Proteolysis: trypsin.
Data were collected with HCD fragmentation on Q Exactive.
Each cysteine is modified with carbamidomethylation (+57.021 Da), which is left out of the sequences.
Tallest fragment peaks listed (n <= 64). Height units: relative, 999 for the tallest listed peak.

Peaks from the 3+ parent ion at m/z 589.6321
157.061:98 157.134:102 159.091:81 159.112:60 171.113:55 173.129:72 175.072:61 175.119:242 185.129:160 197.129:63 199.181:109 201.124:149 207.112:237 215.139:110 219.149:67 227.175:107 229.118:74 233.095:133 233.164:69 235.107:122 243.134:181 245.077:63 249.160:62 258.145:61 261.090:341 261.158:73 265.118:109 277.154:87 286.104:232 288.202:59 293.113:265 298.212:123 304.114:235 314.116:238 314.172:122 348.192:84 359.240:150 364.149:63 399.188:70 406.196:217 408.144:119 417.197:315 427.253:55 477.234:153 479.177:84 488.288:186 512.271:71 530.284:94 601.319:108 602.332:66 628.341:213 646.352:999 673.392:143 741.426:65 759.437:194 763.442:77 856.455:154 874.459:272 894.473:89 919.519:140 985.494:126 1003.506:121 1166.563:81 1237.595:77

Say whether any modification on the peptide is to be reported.
Nope.

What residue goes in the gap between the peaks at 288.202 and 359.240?
With a residue mass of 71.037, alanine (A) matches the gap of 71.038.

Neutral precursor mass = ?
With 1.00728 as the proton mass, (m/z − 1.00728) × 3 = 1765.874 Da.

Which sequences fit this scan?
SSELIAYEDLGTEAIR, 99%

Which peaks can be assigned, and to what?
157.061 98 b2-H2O
157.134 102 int(IA-CO)
159.091 81 n/a
159.112 60 n/a
171.113 55 int(LG)
173.129 72 n/a
175.072 61 b2
175.119 242 y1
185.129 160 int(IA)
197.129 63 n/a
199.181 109 int(LI-CO)
201.124 149 int(DL-CO)
207.112 237 int(AY-CO)
215.139 110 int(EL-CO)
219.149 67 n/a
227.175 107 int(LI)
229.118 74 int(DL)
233.095 133 n/a
233.164 69 n/a
235.107 122 int(AY)
243.134 181 int(EL)
245.077 63 int(ED)
249.160 62 n/a
258.145 61 n/a
261.090 341 n/a
261.158 73 n/a
265.118 109 int(YE-CO)
277.154 87 n/a
286.104 232 b3-H2O
288.202 59 y2
293.113 265 int(YE)
298.212 123 int(LIA)
304.114 235 b3
314.116 238 n/a
314.172 122 int(EAI)
348.192 84 int(IAY)
359.240 150 y3
364.149 63 int(AYE)
399.188 70 b4-H2O
406.196 217 n/a
408.144 119 n/a
417.197 315 b4
427.253 55 int(ELIA)
477.234 153 int(IAYE)
479.177 84 int(AYED)
488.288 186 y4
512.271 71 b5-H2O
530.284 94 b5
601.319 108 b6
602.332 66 n/a
628.341 213 y6-H2O
646.352 999 y6
673.392 143 n/a
741.426 65 y7-H2O
759.437 194 y7
763.442 77 n/a
856.455 154 y8-H2O
874.459 272 y8
894.473 89 n/a
919.519 140 n/a
985.494 126 y9-H2O
1003.506 121 y9
1166.563 81 y10
1237.595 77 y11